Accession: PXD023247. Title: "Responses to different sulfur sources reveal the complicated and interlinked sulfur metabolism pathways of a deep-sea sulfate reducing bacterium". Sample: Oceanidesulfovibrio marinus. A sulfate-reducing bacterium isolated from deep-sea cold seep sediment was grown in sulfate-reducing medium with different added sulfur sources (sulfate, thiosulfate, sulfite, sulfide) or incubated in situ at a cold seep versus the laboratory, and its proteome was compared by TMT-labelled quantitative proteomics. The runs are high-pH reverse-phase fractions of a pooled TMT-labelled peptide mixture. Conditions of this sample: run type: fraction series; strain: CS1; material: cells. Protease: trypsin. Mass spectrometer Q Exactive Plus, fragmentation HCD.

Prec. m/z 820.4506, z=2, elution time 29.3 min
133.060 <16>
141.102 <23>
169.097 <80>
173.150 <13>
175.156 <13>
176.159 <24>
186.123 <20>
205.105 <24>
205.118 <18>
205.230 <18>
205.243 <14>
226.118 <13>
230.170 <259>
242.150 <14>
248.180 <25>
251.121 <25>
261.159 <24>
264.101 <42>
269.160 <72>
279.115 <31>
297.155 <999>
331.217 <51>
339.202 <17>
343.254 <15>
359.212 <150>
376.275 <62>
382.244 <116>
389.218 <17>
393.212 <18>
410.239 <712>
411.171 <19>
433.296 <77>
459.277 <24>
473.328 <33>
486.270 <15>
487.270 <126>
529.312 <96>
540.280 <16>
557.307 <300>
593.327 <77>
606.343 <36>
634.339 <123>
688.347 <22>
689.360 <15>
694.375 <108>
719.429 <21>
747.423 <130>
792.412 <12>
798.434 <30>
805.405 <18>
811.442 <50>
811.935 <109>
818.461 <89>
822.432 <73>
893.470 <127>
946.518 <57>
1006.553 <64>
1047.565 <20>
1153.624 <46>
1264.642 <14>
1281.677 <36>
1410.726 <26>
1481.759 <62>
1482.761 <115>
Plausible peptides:
* (tmt)-EQFLAQTC(cam)GK(tmt) - firm
Calculated mass: 1638.8805 Da
Peak annotations: 376.275 y1 | 433.296 y2 | 593.327 y3 | 694.375 y4 | 822.432 y5 | 893.470 y6 | 1006.553 y7 | 1153.624 y8 | 1281.677 y9 | 359.212 b1 | 487.270 b2 | 634.339 b3 | 747.423 b4 | 818.461 b5 | 946.518 b6 | 1047.565 b7 | 805.405 y5-17 | 331.217 a1 | 459.277 a2 | 606.343 a3 | 719.429 a4 | 811.442 p-18^2 | 811.935 p-17^2 | 389.218 int(QFL) | 230.170 whole tag